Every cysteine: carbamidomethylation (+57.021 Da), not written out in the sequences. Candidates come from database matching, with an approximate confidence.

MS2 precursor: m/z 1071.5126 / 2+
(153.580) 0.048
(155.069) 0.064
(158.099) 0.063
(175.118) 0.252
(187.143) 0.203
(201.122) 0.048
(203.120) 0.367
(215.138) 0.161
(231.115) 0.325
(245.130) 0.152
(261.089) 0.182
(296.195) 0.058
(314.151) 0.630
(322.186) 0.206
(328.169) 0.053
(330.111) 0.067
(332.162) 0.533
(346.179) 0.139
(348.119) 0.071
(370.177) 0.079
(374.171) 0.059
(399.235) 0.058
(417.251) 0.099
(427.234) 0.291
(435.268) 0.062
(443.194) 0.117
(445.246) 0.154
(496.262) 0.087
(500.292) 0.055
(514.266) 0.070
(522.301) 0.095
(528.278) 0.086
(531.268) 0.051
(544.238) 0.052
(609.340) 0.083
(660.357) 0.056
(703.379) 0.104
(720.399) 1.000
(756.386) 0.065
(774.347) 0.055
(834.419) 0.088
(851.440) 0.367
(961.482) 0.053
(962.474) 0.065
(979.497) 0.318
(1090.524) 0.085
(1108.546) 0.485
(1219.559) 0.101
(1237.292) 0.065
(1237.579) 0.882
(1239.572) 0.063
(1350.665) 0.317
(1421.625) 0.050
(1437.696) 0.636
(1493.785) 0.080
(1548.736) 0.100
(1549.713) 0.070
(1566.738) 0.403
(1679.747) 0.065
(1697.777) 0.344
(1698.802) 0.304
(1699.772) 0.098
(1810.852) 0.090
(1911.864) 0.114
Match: MVTLMESIEEQMPTSLFR (prob. 99%)
Modifications: none; Calculated mass: 2141.0207 Da; Matched intensity: 83%; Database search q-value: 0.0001; Protein match: Cell division protein ZapA (NITMOv2_4172, A0A0K2GIV8); Species: Nitrospira moscoviensis
What each peak is: 175.12 y1; 187.14 internal-TL-CO; 201.12 internal-VT; 203.12 a2; 215.14 internal-TL; 231.12 b2; 245.13 internal-LM; 261.09 internal-ME; 314.15 b3-H2O; 322.19 y2; 328.17 internal-TLM-H2O; 330.11 internal-MES-H2O; 332.16 b3; 346.18 internal-TLM; 348.12 internal-MES; 374.17 internal-LME; 417.25 a4; 427.23 b4-H2O; 435.27 y3; 445.25 b4; 522.30 y4; 703.38 y6-NH3; 720.40 y6; 774.35 b7-H2O; 834.42 y7-NH3; 851.44 y7; 961.48 y8-H2O; 962.47 y8-NH3; 979.50 y8; 1090.52 y9-H2O; 1108.55 y9; 1237.58 y10; 1350.67 y11; 1437.70 y12; 1548.74 y13-H2O; 1549.71 y13-NH3; 1566.74 y13; 1697.78 y14; 1810.85 y15

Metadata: Material from Nitrospira moscoviensis was analysed. Conditions of this sample: run type: fraction series; strain: M-1; genome: NZ_CP011801.1; material: cells; medium: NOB mineral salts medium with nitrite; setting: membrane bioreactor, steady state; extract: soluble protein fraction, high pH reversed-phase fractionated; fraction: high pH fraction 7. The enzyme used for digestion was trypsin. Instrument = Q Exactive.